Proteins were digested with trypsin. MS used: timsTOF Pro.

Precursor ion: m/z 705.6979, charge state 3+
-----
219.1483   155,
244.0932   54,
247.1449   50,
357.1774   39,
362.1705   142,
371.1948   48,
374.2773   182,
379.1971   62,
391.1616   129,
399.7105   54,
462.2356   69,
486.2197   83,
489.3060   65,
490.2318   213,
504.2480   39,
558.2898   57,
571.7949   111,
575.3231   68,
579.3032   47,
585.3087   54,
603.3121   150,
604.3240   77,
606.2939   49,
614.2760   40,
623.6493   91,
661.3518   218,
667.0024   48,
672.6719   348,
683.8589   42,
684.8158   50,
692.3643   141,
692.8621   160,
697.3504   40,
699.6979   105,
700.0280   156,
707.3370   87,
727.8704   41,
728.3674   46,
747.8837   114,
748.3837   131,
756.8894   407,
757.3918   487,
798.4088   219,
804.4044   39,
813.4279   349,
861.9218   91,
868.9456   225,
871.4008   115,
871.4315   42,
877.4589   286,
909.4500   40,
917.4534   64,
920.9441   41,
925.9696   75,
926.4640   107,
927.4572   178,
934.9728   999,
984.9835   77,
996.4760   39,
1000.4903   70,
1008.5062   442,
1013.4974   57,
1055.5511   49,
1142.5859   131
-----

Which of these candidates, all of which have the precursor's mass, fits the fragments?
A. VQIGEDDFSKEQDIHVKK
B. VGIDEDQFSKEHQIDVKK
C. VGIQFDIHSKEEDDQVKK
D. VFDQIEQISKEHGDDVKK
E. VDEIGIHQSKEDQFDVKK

Option: D; peptide: VFDQIEQISKEHGDDVKK. For the b and y ions, the match counts are 5 for A, 6 for B, 7 for C, 24 for D and 6 for E.

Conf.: high
Assignments:
374.2773: y3
489.3060: y4
604.3240: y5
661.3518: y6
798.4088: y7
399.7105: y7^2
927.4572: y8
1055.5511: y9
1142.5859: y10
571.7949: y10^2
692.3643: y12^2
756.8894: y13^2
813.4279: y14^2
877.4589: y15^2
934.9728: y16^2
623.6493: y16^3
1008.5062: y17^2
672.6719: y17^3
247.1449: b2
362.1705: b3
490.2318: b4
603.3121: b5
727.8704: b12^2
871.4008: b15^2
920.9441: b16^2
984.9835: b17^2
909.4500: y8-H2O
683.8589: y12-NH3^2
747.8837: y13-H2O^2
748.3837: y13-NH3^2
868.9456: y15-NH3^2
925.9696: y16-H2O^2
926.4640: y16-NH3^2
585.3087: b5-H2O
219.1483: a2
462.2356: a4
575.3231: a5
699.6979: p-H2O^3
700.0280: p-NH3^3
244.0932: DQ internal
357.1774: DQI internal
371.1948: QIE internal
391.1616: FDQ internal
486.2197: DQIE internal
504.2480: FDQI internal
692.8621: y12^2+i
728.3674: b12^2+i
757.3918: y13^2+i